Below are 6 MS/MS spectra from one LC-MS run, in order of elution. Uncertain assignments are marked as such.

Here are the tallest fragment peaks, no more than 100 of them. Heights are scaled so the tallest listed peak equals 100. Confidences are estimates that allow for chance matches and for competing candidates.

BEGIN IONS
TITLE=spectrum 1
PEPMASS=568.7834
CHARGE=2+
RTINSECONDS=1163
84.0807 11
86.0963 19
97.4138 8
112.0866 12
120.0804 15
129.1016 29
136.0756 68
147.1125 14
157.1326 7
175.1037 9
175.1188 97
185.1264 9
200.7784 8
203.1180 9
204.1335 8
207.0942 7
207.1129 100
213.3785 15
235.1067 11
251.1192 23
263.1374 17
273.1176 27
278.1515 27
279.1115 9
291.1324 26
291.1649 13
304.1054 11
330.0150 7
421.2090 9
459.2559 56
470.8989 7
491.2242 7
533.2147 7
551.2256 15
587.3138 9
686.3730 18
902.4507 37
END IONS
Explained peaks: no ion series assigned
Matches: unidentified
Measured neutral mass: 1135.552 Da

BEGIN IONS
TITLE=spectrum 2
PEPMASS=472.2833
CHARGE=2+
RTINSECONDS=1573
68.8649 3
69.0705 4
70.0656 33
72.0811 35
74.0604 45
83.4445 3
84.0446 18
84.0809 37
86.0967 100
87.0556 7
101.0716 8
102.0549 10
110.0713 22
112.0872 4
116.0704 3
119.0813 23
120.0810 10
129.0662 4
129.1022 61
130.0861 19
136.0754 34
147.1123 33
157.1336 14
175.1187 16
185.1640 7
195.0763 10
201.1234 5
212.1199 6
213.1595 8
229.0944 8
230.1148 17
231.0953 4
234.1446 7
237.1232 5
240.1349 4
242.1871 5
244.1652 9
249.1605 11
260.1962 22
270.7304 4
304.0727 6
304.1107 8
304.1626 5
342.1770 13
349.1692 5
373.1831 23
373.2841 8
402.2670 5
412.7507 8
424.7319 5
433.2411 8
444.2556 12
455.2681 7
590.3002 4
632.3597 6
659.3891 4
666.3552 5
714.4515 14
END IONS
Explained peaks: 86.0967 L/I immonium | 129.1022 y1-H2O | 74.0604 a1 | 84.0809 K-NH3 immonium | 147.1123 y1 | 260.1962 y2 | 130.0861 y1-NH3 | 84.0446 Q-NH3 immonium | 230.1148 b2 | 714.4515 y6 | 342.1770 internal NNI | 101.0716 Q immonium | 373.2841 y3 | 87.0556 N immonium | 242.1871 y2-H2O | 666.3552 b6-H2O
Matches:
* TQNNIILK 60%
* anything else 40%
Measured neutral mass: 942.552 Da

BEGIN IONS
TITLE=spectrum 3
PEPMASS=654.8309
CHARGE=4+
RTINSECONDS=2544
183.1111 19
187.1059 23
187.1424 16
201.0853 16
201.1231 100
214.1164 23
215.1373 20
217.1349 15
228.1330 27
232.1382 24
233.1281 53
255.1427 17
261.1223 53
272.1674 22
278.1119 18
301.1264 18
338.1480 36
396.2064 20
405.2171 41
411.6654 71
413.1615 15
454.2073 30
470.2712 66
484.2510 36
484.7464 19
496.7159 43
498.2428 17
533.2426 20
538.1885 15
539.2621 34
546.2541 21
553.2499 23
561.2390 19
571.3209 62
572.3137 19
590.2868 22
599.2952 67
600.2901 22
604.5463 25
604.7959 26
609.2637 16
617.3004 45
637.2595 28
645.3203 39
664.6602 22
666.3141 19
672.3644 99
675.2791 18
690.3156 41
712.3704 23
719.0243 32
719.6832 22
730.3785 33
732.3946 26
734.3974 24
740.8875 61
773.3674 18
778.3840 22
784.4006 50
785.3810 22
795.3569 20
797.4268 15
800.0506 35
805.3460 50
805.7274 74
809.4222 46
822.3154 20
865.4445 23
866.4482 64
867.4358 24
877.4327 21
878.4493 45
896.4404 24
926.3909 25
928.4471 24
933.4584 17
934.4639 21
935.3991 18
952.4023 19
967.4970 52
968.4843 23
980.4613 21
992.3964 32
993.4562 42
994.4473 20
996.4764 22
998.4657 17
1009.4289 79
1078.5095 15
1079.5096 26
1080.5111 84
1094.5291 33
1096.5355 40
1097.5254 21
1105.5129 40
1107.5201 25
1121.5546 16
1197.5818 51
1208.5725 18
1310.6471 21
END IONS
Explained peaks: no ion series assigned
Matches: no reliable match
Measured neutral mass: 2615.294 Da

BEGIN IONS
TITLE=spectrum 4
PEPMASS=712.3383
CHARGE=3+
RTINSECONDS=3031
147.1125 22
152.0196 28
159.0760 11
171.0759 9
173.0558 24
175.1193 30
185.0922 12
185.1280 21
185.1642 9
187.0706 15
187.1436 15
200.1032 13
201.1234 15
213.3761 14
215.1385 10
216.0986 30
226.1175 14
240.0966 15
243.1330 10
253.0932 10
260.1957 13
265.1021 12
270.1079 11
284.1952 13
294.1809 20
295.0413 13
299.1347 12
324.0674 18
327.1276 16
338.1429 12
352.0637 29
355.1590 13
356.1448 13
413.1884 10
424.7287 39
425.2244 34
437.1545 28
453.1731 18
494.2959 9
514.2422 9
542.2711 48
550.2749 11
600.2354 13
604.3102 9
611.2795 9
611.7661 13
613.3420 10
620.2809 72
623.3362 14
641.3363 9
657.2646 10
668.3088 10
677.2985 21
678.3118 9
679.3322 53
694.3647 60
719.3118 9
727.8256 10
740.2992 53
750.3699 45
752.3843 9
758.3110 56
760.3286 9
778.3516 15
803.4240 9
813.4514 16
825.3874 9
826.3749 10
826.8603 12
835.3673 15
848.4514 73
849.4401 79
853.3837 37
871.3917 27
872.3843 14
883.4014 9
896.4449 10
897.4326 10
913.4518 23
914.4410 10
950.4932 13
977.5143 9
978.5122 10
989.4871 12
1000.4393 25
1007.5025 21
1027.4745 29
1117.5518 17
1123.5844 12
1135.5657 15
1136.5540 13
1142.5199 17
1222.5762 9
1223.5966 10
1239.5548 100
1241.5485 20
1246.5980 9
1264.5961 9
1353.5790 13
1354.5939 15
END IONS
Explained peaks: no ion series assigned
Matches: not identified
Measured neutral mass: 2133.993 Da

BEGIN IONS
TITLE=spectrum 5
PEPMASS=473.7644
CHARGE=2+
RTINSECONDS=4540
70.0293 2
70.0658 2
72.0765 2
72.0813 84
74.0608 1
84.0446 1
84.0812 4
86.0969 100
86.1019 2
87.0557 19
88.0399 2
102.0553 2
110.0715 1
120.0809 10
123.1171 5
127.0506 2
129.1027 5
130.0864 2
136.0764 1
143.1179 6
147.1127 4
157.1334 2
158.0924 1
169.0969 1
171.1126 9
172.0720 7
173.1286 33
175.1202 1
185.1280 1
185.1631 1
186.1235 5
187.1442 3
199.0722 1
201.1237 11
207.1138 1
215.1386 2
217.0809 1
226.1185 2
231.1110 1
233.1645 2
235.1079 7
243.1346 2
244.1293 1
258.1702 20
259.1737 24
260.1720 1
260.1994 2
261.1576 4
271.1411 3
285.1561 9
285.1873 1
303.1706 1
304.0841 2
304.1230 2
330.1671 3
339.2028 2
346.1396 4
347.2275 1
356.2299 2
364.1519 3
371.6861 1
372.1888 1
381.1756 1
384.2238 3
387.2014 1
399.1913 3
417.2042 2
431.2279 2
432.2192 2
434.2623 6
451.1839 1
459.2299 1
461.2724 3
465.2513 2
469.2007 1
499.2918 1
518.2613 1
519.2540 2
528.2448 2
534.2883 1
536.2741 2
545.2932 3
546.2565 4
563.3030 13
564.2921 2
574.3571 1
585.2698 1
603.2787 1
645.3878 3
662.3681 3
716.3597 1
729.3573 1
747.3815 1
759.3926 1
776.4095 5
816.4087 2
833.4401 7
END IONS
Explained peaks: 86.0969 L/I immonium | 72.0813 V immonium | 173.1286 internal LS-CO | 87.0557 N immonium | 201.1237 internal LS | 171.1126 b2 | 285.1561 b3 | 143.1179 a2 | 129.1027 y1-H2O | 776.4095 y7 | 147.1127 y1 | 84.0812 K-NH3 immonium | 662.3681 y6 | 130.0864 y1-NH3 | 465.2513 p-NH3²⁺ | 88.0399 D immonium | 372.1888 b4 | 347.2275 y3 | 759.3926 y7-NH3 | 469.2007 b5-H2O
Matches:
* AVNSDLLSK 40%
* anything else 60%
Measured neutral mass: 945.514 Da

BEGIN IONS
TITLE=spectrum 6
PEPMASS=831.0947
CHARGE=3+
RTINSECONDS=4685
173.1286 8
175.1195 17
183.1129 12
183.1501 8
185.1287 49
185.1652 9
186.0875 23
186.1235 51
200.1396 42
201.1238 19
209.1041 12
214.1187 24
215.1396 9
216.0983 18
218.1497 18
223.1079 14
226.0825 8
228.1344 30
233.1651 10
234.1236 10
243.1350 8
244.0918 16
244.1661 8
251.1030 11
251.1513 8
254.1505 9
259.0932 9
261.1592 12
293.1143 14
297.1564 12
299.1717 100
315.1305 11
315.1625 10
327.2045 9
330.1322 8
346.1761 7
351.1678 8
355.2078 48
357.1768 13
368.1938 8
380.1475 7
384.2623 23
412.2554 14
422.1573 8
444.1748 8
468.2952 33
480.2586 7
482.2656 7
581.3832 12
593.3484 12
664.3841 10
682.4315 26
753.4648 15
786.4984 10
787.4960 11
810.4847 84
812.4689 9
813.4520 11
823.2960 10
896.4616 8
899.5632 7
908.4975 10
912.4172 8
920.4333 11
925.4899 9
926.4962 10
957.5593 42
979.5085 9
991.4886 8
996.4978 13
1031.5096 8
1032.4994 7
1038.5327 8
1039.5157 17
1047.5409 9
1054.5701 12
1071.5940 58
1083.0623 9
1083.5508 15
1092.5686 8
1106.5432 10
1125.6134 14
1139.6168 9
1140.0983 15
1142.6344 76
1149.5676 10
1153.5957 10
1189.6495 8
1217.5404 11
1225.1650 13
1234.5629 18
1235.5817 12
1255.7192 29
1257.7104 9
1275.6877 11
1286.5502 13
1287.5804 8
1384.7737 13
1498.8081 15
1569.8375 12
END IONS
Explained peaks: no ion series assigned
Matches: unknown
Measured neutral mass: 2490.262 Da

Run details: Species: Maribacter sp. MAR_2009_72. Experimental condition: strain: MAR_2009_72 (DSM 29384); material: cells; medium: HaHa_100V with 0.3 g/L casamino acids; treatment: galactose; dose: 2 g/L; time: harvest at OD600 0.25. Proteins were subjected to digestion with trypsin. Precursors were fragmented using HCD; instrument: Q Exactive HF.